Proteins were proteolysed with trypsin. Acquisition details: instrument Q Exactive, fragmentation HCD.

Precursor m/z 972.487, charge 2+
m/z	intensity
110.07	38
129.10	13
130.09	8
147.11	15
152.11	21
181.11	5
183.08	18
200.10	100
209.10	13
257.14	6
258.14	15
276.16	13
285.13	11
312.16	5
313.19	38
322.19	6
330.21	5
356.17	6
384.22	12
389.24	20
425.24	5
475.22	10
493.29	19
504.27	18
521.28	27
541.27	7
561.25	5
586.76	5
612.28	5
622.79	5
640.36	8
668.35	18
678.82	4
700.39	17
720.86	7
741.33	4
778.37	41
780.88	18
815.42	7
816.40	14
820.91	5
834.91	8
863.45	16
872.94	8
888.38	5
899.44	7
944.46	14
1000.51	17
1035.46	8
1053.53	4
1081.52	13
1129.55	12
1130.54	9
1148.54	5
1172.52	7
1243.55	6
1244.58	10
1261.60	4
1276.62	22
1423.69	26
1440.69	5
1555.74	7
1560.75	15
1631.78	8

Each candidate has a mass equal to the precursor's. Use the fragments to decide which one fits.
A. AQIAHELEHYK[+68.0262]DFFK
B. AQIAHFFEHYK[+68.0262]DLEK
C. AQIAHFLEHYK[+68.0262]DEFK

Answer: B, AQIAHFFEHYK[+68.0262]DLEK. Series b and y, matched ions: 12 for A, 32 for B and 14 for C.

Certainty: firm
What each peak is: [(147.11, "y1"), (276.16, "y2"), (389.24, "y3"), (504.27, "y4"), (700.39, "y5"), (863.45, "y6"), (1000.51, "y7"), (1129.55, "y8"), (1276.62, "y9"), (1423.69, "y10"), (1560.75, "y11"), (780.88, "y11++"), (1631.78, "y12"), (816.40, "y12++"), (872.94, "y13++"), (200.10, "b2"), (313.19, "b3"), (384.22, "b4"), (521.28, "b5"), (668.35, "b6"), (815.42, "b7"), (944.46, "b8"), (1081.52, "b9"), (541.27, "b9++"), (1244.58, "b10"), (622.79, "b10++"), (1440.69, "b11"), (720.86, "b11++"), (1555.74, "b12"), (778.37, "b12++"), (834.91, "b13++"), (899.44, "b14++"), (129.10, "y1-H2O"), (130.09, "y1-NH3"), (258.14, "y2-H2O"), (183.08, "b2-NH3"), (493.29, "a5"), (640.36, "a6"), (1053.53, "a9"), (181.11, "int AH-CO"), (209.10, "int AH"), (257.14, "int HF-CO"), (285.13, "int HF"), (312.16, "int K[+68.0262]D"), (322.19, "int IAH"), (356.17, "int AHF"), (425.24, "int K[+68.0262]DL"), (475.22, "int YK[+68.0262]D"), (561.25, "int HFFE"), (612.28, "int HYK[+68.0262]D"), (110.07, "imm. H")]